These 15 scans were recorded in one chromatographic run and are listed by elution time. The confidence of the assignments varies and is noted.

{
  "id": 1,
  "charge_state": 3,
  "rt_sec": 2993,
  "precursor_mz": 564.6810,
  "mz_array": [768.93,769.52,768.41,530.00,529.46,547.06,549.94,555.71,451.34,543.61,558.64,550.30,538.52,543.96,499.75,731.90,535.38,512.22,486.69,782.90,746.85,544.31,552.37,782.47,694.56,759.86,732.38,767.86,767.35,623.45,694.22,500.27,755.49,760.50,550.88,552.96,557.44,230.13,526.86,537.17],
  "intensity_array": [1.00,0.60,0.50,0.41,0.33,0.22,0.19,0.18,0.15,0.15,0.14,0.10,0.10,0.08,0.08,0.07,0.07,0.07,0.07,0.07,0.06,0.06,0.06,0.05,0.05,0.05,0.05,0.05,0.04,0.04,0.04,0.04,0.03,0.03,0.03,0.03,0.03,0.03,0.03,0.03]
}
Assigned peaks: y1 +K[TMTpro] = 451.34; y2 +T = 552.37; y3 +A = 623.45; y4 +A = 694.56; b2-17 = 557.44; b4-17 = 755.49; precursor-18^3 = 558.64
Candidates, best first:
1) [TMTpro]-LRPTPEAATK[TMTpro] | likely, 75%
2) something else | long shot, 25%
Precursor neutral mass: 1691.021 Da

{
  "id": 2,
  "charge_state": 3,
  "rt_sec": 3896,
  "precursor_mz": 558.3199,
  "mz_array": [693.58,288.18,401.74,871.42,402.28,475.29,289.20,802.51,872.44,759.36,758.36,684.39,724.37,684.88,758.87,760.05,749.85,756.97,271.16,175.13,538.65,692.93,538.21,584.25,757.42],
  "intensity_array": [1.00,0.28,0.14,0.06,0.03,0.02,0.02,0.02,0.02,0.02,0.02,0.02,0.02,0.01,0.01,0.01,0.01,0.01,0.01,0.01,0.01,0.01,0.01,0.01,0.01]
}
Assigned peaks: y2 +LR = 288.18; y6 = 724.37; y7 +F = 871.42; b4 = 802.51; b4^2 = 401.74; b5^2 +F = 475.29; b9^2 = 693.58; y7 13C = 872.44
Candidates, best first:
1) [TMTpro]-RILDFPHSDLR | very likely, 90%
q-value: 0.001
Taxon: Streptomyces formicae
Precursor neutral mass: 1671.938 Da

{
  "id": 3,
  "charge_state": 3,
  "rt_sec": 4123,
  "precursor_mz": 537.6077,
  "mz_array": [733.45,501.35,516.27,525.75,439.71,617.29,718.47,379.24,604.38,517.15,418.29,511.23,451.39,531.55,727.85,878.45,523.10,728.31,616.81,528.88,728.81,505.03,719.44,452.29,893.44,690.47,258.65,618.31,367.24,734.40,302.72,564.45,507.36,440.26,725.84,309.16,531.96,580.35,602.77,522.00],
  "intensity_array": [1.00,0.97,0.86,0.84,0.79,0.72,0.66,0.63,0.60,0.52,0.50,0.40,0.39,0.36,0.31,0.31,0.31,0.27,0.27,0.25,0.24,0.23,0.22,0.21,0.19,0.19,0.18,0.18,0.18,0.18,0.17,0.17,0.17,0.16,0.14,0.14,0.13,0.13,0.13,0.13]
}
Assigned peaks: y3 +FGR = 379.24; y4 +H = 516.27; y4^2 = 258.65; y5 +T = 617.29; y5^2 = 309.16; y6 +T = 718.47; y7 +C[Carbamidomethyl] = 878.45; y7^2 = 439.71; b1 +[TMTpro]-L = 418.29; b2 +W = 604.38; b2^2 = 302.72; b3 +E = 733.45; b3^2 = 367.24; b4 +C[Carbamidomethyl] = 893.44; b7^2 +TTH = 616.81; b8^2 +F = 690.47; precursor-18^3 = 531.55; y5 13C = 618.31; y6 13C = 719.44; b3 13C = 734.40
Candidates, best first:
1) [TMTpro]-LWEC[Carbamidomethyl]TTHFGR | near certain, 99%
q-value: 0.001
Taxon: Streptomyces formicae
Precursor neutral mass: 1609.801 Da

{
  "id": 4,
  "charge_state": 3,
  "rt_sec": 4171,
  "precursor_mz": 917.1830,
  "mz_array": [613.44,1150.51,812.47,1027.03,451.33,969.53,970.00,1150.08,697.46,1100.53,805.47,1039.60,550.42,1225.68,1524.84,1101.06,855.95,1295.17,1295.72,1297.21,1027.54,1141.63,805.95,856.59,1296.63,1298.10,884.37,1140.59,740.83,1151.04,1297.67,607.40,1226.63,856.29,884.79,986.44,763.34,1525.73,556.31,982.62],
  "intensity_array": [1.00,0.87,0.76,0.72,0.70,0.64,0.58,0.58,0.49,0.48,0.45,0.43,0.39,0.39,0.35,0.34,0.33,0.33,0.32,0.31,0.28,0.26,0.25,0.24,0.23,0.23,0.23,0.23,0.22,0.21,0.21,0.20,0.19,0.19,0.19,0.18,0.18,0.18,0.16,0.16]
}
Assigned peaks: y1 +K[TMTpro] = 451.33; y2 +V = 550.42; y3 +F = 697.46; y4 +D = 812.47; y6 +AV = 982.62; y7 +G = 1039.60; y8 +T = 1140.59; y12 = 1524.84; y12^2 = 763.34; b4^2 = 556.31; b5 +N = 1225.68; b5^2 = 613.44; b8^2 +PSA = 740.83; b9^2 +E = 805.47; b10^2 +T = 855.95; b11^2 +G = 884.37; b13^2 +AV = 969.53; b14^2 +D = 1027.03; b15^2 +F = 1100.53; b16^2 +V = 1150.51; b5 13C = 1226.63; y12 13C = 1525.73
Candidates, best first:
1) [TMTpro]-K[TMTpro]NPYNPSAETGAVDFVK[TMTpro] | near certain, 99%
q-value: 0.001
Taxon: Streptomyces formicae
Precursor neutral mass: 2748.527 Da

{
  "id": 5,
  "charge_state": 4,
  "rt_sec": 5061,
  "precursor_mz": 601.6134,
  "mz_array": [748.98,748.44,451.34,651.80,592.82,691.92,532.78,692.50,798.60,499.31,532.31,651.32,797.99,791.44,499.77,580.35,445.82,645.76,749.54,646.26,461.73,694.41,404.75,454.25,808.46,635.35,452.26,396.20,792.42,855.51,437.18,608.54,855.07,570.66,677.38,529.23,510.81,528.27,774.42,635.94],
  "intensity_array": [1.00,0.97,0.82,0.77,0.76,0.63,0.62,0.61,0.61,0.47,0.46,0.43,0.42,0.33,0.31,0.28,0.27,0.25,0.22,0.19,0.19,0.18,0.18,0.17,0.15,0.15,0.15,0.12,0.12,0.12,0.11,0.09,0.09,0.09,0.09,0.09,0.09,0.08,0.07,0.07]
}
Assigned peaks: y1 +K[TMTpro] = 451.34; y2 +E = 580.35; y3 +N = 694.41; y4 +N = 808.46; y4^2 = 404.75; y5^2 +V = 454.25; y6^2 +I = 510.81; b9^2 = 635.35; b10^2 +I = 691.92; b11^2 +I = 748.44; b12^2 +V = 797.99; b13^2 +N = 855.51; y3-17 = 677.38; a4 = 774.42; y1 13C = 452.26
Candidates, best first:
1) [TMTpro]-RLLDLGAPEIIVNNEK[TMTpro] as its M+1 isotope | near certain, 99%
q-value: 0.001
Taxon: Streptomyces formicae
Precursor neutral mass: 2402.424 Da (M+1 peak)

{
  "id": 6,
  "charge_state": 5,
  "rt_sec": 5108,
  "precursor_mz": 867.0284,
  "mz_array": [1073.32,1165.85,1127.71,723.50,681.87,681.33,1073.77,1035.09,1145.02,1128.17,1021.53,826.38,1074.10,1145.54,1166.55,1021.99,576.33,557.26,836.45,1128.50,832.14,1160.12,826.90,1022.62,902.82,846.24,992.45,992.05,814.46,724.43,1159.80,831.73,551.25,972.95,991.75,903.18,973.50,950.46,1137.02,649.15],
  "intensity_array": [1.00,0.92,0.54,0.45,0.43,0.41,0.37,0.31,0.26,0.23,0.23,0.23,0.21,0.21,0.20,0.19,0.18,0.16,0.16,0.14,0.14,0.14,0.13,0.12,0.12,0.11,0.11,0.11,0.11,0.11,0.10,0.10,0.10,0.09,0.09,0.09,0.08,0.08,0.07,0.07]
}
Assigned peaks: y12^2 = 826.38; y15^2 +PPV = 972.95; y16^2 +P = 1021.53; y16^3 = 681.33; y24^3 = 992.05; y25^3 +E = 1035.09; y26^3 +D = 1073.32; y27^3 +Y = 1127.71; y28^3 +N = 1165.85; b3 +[TMTpro]-TAV = 576.33; b4 +F = 723.50; b5 +I = 836.45; b6 +N = 950.46; b17^2 = 1145.02; b4 13C = 724.43
Candidates, best first:
1) [TMTpro]-TAVFINYDENDGFFDHVPPPVPGTESAEDK[TMTpro]EER as its M+1 isotope | very likely, 90%
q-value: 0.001
Taxon: Streptomyces formicae
Precursor neutral mass: 4330.106 Da (M+1 peak)

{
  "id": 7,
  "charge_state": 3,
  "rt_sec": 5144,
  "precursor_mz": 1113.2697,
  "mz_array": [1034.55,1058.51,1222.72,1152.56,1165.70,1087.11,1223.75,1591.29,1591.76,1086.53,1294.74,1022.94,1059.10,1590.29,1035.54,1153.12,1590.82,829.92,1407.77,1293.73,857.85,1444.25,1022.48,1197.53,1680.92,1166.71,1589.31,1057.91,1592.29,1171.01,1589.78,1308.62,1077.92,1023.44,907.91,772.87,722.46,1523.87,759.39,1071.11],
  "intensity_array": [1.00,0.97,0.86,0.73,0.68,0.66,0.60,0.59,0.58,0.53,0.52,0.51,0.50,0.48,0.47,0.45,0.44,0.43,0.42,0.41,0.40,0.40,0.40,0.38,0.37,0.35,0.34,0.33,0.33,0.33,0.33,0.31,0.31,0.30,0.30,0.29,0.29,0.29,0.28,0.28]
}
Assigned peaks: y4 = 722.46; y8 = 1165.70; y9 +G = 1222.72; y10 +A = 1293.73; y12 +TE = 1523.87; y19^2 = 1152.56; b5 = 759.39; b7 +C[Carbamidomethyl]D = 1034.55; b8 +Y = 1197.53; b9 +P = 1294.74; b10 +L = 1407.77; b11^2 +H = 772.87; b13^2 +LG = 857.85; b16^2 +VTE = 1022.94; b17^2 +A = 1058.51; b18^2 +G = 1086.53; b20^2 +PA = 1171.01; b22^2 +FQ = 1308.62; b14^2 or y23^3 = 907.91; b7 13C = 1035.54; y8 13C = 1166.71; y9 13C = 1223.75
Candidates, best first:
1) [TMTpro]-QLAAAC[Carbamidomethyl]DYPLHLGVTEAGPAFQGTIK[TMTpro] as its M+1 isotope | very likely, 85%
2) [TMTpro]-QLAAAC[Carbamidomethyl]DYPLHLGVTEAGPAFQ[Deamidated]GTIK[TMTpro] | long shot, 10%
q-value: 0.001
Taxon: Streptomyces formicae
Precursor neutral mass: 3336.787 Da (M+1 peak)

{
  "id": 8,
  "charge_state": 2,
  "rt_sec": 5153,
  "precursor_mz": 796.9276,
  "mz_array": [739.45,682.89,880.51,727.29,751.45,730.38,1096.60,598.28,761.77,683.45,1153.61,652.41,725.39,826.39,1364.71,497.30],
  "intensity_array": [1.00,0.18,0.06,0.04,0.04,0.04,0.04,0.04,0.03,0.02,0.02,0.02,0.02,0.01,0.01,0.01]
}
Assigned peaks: y6 = 497.30; b3 +[TMTpro]-FTV = 652.41; b4 +V = 751.45; b5 +E = 880.51; b7 +SE = 1096.60; b8 +G = 1153.61; b11 +PGG = 1364.71; b11^2 = 682.89
Candidates, best first:
1) [TMTpro]-FTVVESEGPGGLP | very likely, 90%
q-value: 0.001
Taxon: Streptomyces formicae
Precursor neutral mass: 1591.841 Da

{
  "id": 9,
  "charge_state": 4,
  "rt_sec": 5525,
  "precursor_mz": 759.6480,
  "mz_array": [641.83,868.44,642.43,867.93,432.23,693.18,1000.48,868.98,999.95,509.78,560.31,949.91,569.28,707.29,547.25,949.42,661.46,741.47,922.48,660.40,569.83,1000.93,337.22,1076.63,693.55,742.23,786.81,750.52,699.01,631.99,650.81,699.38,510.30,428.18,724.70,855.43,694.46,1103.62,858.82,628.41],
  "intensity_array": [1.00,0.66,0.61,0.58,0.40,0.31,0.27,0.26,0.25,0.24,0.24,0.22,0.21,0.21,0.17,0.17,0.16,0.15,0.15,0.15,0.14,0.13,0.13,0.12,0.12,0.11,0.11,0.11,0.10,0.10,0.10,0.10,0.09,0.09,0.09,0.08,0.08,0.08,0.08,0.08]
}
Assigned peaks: y4 = 432.23; y5 +D = 547.25; y6 +I = 660.40; y8 +YV = 922.48; y18^2 = 867.93; y19^2 +Y = 949.91; y20^2 +T = 1000.48; b3 +[TMTpro]-LPL = 628.41; y7-18 = 741.47; y10-18 = 1076.63; b6-18 or b14-18^2 = 855.43
Candidates, best first:
1) [TMTpro]-LPLSGTYTYPDSAGGGVTAYVIDTGVR as its M+1 isotope | very likely, 90%
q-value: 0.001
Taxon: Streptomyces formicae
Precursor neutral mass: 3034.563 Da (M+1 peak)

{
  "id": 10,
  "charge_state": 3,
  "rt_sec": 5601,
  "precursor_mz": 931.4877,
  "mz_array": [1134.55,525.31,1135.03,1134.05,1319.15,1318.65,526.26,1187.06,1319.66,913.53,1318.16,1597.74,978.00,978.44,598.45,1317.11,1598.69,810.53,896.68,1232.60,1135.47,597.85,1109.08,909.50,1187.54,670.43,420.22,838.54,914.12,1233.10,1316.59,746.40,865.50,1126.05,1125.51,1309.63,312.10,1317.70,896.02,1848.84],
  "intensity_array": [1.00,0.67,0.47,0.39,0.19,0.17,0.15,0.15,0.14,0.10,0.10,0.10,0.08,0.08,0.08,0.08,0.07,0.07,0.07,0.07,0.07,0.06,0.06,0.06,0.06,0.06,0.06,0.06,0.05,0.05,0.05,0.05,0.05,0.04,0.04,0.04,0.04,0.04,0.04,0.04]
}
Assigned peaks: y5 = 525.31; y10^2 = 597.85; y11 +D = 1309.63; y17^2 = 913.53; y23^2 = 1187.06; b1 +[TMTpro]-D = 420.22; b5 = 746.40; b6 +Y = 909.50; b14 = 1597.74; b19^2 = 1134.55; b21^2 +PV = 1232.60; y3-17 = 312.10; y5 13C = 526.26; b14 13C = 1598.69
Candidates, best first:
1) [TMTpro]-DGVGLYGPGGASFDWLVRDPVPGR as its M+1 isotope | very likely, 90%
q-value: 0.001
Taxon: Streptomyces formicae
Precursor neutral mass: 2791.441 Da (M+1 peak)

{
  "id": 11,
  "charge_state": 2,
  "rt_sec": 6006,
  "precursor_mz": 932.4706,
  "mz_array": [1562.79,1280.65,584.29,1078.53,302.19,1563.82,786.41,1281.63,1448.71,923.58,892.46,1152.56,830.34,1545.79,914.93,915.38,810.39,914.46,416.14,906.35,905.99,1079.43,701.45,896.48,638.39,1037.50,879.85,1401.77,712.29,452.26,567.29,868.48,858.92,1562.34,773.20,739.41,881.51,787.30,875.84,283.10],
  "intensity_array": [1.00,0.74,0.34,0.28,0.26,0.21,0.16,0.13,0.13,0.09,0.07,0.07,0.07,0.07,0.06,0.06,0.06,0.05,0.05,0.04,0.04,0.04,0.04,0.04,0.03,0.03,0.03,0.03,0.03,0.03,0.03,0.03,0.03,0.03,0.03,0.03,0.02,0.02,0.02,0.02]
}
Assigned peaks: y2 +PW = 302.19; y3 +N = 416.14; y5 +PA = 584.29; y6 +Q = 712.29; b1 +[TMTpro]-F = 452.26; b2 +W = 638.39; b3 +T = 739.41; b7 = 1152.56; b8 +Q = 1280.65; b10 +PA = 1448.71; b11 +N = 1562.79; y5-17 = 567.29; b11-17 = 1545.79; b8 13C = 1281.63; b11 13C = 1563.82
Candidates, best first:
1) [TMTpro]-FWTAINDQPANPW | near certain, 99%
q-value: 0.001
Taxon: Streptomyces formicae
Precursor neutral mass: 1862.927 Da

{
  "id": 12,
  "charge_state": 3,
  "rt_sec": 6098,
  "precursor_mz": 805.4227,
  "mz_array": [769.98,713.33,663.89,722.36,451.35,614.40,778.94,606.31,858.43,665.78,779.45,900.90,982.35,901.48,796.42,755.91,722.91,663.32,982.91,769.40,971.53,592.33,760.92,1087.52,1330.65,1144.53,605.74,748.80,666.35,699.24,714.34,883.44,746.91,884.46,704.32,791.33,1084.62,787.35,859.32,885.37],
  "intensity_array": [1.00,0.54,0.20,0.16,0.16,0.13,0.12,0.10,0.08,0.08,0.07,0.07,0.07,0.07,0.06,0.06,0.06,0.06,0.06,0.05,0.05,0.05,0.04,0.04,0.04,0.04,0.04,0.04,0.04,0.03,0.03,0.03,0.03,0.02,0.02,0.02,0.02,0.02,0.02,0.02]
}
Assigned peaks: y1 +K[TMTpro] = 451.35; y2 +Y = 614.40; y4 +DE = 858.43; y5 +L = 971.53; y6 +L = 1084.62; b3 +[TMTpro]-TAD = 592.33; b4 +A = 663.32; b6 +GY = 883.44; b8 +GF = 1087.52; b9 +G = 1144.53; b10 +W = 1330.65; b10^2 = 665.78; b11^2 +L = 722.36; b12^2 +L = 778.94; b14^2 +DE = 900.90; b11-18^2 = 713.33; b12-18^2 = 769.98; y4 13C = 859.32
Candidates, best first:
1) [TMTpro]-TADAGYGFGWLLDEYK[TMTpro] | near certain, 99%
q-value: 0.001
Taxon: Streptomyces formicae
Precursor neutral mass: 2413.246 Da

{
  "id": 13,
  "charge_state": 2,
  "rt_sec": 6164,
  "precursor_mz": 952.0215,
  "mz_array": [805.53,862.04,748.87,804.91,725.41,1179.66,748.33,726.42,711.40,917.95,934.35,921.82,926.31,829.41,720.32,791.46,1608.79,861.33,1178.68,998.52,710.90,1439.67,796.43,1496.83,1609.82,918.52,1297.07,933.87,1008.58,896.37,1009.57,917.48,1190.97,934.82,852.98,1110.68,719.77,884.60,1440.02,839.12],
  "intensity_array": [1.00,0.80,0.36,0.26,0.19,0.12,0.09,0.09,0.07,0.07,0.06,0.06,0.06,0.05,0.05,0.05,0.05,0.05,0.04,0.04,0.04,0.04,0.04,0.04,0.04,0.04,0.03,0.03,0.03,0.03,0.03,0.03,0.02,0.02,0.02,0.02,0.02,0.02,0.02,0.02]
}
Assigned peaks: y11 = 1178.68; b4 = 725.41; b7 +PSV = 1008.58; b13 = 1608.79; b4 13C = 726.42; b13 13C = 1609.82
Candidates, best first:
1) [TMTpro]-TYGVPSVTDTLGILY | toss-up, 60%
2) something else | toss-up, 40%
Precursor neutral mass: 1902.028 Da

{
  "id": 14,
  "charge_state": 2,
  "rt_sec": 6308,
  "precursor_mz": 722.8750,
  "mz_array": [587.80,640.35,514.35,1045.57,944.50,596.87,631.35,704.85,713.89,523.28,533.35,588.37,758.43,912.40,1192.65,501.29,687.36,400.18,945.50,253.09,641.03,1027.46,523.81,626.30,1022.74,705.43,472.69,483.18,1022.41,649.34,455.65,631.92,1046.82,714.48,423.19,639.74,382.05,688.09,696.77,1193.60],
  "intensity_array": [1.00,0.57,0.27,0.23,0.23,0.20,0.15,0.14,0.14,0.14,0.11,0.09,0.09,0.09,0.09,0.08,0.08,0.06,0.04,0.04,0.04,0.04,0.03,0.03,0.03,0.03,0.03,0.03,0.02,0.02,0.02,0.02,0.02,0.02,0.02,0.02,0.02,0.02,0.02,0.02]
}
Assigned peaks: y2 +SF = 253.09; y3 +F = 400.18; y4 +T = 501.29; y5 +W = 687.36; y7 +PQ = 912.40; b2 +[TMTpro]-DL = 533.35; b4 +PQ = 758.43; b5 +W = 944.50; b6 +T = 1045.57; b7 +F = 1192.65; y4-18 = 483.18; b6-18 = 1027.46; precursor-18^2 = 713.89; b5 13C = 945.50; b7 13C = 1193.60
Candidates, best first:
1) [TMTpro]-DLPQWTFSF | near certain, 99%
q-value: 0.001
Taxon: Streptomyces formicae
Precursor neutral mass: 1443.735 Da

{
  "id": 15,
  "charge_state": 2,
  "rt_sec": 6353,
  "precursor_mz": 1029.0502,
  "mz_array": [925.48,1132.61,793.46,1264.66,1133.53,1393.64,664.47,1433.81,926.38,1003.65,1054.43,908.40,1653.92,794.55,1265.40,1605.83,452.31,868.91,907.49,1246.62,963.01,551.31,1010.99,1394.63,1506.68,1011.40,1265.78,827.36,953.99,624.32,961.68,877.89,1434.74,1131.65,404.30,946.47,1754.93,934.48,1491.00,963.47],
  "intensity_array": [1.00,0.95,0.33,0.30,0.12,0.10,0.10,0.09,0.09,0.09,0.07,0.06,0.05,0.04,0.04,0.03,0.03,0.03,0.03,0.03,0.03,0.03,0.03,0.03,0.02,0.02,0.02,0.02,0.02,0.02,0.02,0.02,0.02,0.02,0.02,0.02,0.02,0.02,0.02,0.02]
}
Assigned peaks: y4 = 404.30; y6 +GY = 624.32; y9 +PGF = 925.48; y10 +E = 1054.43; y12 +PL = 1264.66; y13 +E = 1393.64; y14 +I = 1506.68; y15 +V = 1605.83; b1 +[TMTpro]-F = 452.31; b2 +V = 551.31; b3 +I = 664.47; b4 +E = 793.46; b6 +PL = 1003.65; b7 +E = 1132.61; b10 +PGF = 1433.81; b12 +GY = 1653.92; b13 +T = 1754.93; y9-18 = 907.49; y9-17 = 908.40; y12-18 = 1246.62; b4 13C = 794.55; y9 13C = 926.38; b7 13C = 1133.53; y13 13C = 1394.63; b10 13C = 1434.74
Candidates, best first:
1) [TMTpro]-FVIEPLEPGFGYTLGN | near certain, 99%
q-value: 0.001
Taxon: Streptomyces formicae
Precursor neutral mass: 2056.086 Da

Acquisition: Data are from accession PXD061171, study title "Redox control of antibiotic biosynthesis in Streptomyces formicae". Organism(s): Streptomyces formicae. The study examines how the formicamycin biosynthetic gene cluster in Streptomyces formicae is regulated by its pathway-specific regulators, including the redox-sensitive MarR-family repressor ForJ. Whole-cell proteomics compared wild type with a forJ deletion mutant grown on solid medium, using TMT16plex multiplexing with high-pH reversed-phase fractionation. Sample conditions: material: whole-cell biomass; medium: SFM agar; time: 5 days growth. Proteolysis: trypsin. Fragmentation: CID; instrument: Orbitrap Eclipse. Low-resolution MS/MS; allow 0.5 m/z on fragment masses.